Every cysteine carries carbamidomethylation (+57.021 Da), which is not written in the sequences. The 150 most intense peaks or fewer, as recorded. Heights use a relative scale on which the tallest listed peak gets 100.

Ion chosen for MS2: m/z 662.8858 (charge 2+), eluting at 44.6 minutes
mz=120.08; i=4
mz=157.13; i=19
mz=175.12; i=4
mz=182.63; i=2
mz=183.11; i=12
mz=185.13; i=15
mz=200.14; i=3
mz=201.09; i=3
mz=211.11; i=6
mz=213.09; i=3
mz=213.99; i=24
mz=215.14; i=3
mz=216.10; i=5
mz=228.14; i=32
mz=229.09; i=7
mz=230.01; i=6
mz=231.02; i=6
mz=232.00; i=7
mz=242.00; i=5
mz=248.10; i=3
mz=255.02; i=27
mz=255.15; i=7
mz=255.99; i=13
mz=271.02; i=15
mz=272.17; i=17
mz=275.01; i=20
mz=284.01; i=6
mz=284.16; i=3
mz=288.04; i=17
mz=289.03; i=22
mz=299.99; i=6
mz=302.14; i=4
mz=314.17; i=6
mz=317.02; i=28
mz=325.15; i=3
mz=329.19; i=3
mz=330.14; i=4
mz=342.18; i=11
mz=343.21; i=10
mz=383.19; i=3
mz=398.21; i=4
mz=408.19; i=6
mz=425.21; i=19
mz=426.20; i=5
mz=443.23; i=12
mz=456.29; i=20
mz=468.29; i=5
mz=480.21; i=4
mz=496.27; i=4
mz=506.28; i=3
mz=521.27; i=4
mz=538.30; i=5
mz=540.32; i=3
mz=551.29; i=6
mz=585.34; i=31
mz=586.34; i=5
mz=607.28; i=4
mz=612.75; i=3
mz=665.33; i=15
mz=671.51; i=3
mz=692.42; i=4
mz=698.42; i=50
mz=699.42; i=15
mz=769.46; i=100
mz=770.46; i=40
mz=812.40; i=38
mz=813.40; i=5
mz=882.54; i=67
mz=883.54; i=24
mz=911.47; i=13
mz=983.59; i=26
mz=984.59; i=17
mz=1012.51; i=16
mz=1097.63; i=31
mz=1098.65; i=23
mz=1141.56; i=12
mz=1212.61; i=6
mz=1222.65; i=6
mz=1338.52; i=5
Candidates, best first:
1. LNNTLAIELAPR: 99%
PTMs: none
Elemental formula: C58H101N17O18
Error: +4.5 ppm
Matched intensity: 59%
Source protein: Dehydrogenase/reductase SDR family member 4-like 2 (DHRS4L2, Q6PKH6)
Residues whose order the peaks leave open: L1-N2
Identified fragments: int. LA-CO 157.13, y1 175.12, int. LA 185.13, a2 200.14, b2-NH3 211.11, int. TL 215.14, int. NT 216.10, b2 228.14, int. NN 229.09, y2-NH3 255.15, y2 272.17, int. AIE 314.17, b3-NH3 325.15, int. NNT 330.14, b3 342.18, y3 343.21, b4-H2O 425.21, b4-NH3 426.20, b4 443.23, y4 456.29, b5-H2O 538.30, y10-H2O^2 540.32, y5 585.34, y5 13C 586.34, y6 698.42, y6 13C 699.42, y7 769.46, y7 13C 770.46, y8 882.54, y8 13C 883.54, y9 983.59, y9 13C 984.59, y10 1097.63

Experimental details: Taxonomy: Homo sapiens. Fragmentation was done with HCD.